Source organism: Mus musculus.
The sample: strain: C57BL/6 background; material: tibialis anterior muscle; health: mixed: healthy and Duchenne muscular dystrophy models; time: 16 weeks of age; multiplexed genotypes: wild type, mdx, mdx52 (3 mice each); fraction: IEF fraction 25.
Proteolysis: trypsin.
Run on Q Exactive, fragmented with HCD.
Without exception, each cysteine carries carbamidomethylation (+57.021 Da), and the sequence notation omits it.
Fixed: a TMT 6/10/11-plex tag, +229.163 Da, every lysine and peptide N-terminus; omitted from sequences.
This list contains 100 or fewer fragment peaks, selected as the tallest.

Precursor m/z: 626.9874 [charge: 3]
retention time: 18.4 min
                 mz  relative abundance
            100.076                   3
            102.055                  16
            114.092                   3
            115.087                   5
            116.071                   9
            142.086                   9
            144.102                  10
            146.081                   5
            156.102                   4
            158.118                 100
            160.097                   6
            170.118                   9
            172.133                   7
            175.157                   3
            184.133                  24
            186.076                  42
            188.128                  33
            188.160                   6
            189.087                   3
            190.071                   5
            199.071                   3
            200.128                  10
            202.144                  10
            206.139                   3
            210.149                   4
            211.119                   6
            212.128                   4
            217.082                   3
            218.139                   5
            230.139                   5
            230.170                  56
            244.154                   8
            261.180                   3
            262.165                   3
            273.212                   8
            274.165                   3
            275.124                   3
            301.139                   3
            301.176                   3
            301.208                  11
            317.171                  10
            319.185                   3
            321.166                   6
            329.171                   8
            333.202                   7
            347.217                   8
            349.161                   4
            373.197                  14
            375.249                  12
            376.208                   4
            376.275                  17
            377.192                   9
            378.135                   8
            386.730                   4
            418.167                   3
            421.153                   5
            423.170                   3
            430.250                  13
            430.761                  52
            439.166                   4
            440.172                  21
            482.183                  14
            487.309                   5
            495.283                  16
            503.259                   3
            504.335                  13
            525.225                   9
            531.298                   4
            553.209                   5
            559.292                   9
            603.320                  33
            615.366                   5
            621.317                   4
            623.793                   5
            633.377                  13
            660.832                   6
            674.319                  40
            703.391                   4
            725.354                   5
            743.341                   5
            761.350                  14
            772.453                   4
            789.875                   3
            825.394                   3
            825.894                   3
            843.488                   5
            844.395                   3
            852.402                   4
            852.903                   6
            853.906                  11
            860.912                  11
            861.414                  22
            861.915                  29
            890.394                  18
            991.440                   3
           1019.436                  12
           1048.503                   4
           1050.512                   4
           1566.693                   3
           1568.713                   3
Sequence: AEEDSEEAREQK, probability 0.99
Molecular formula: C71[13C]8H129N19[15N]2O31; Explained intensity: 39%; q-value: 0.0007
Ions assigned: 230.170 (intact tag), 430.761 (y5^2), 674.319 (b4), 603.320 (y8^2), 890.394 (b6), 376.275 (y1), 102.055 (immonium E), 495.283 (y6^2), 761.350 (b5), 430.250 (b2), 633.377 (y3), 504.335 (y2), 1019.436 (b7), 301.208 (b1), 559.292 (b3), 244.154 (y2-17^2), 273.212 (a1), 660.832 (y9^2), 743.341 (b5-18), 725.354 (y10^2), 843.488 (y5-17), 615.366 (y3-18), 487.309 (y2-17), 623.793 (b9^2), 531.298 (a3), 772.453 (y4-17), 386.730 (y4-17^2), 991.440 (a7), 789.875 (y11^2)